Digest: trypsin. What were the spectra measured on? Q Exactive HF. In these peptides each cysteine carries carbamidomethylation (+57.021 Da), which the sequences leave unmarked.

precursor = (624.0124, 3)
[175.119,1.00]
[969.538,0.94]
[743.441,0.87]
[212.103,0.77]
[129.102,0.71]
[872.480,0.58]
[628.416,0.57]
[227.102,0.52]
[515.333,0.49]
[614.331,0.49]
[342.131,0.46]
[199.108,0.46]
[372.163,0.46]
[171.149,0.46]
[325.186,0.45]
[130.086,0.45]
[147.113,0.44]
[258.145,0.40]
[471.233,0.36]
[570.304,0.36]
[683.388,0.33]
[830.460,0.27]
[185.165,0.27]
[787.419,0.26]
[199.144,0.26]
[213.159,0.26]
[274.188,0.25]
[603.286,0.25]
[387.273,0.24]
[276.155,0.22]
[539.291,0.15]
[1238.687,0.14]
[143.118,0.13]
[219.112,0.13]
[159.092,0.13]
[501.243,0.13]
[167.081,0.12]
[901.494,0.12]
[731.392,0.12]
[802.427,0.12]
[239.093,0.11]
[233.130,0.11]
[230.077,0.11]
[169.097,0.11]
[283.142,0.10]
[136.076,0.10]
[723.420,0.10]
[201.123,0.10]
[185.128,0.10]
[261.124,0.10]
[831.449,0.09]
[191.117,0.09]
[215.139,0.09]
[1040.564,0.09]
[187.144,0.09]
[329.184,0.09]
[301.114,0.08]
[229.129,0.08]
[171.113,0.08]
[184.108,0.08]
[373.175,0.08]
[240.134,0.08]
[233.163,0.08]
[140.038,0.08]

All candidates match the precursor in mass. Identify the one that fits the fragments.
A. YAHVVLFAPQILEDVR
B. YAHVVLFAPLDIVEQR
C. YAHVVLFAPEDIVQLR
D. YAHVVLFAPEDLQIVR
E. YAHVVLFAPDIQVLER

D

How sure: high
Explained peaks: y1 +R 175.119, y2 +V 274.188, y3 +I 387.273, y4 +Q 515.333, y5 +L 628.416, y6 +D 743.441, y7 +E 872.480, y8 +P 969.538, y9 +A 1040.564, b3 +YAH 372.163, b4 +V 471.233, b5 +V 570.304, b6 +L 683.388, b7 +F 830.460, b8 +A 901.494, AP internal 169.097, VV-CO internal 171.149, VL-CO internal 185.165, FA-CO internal 191.117, PE-CO internal 199.108, VV internal 199.144, VL internal 213.159, FA internal 219.112, PE internal 227.102, PED internal 342.131, Y immonium 136.076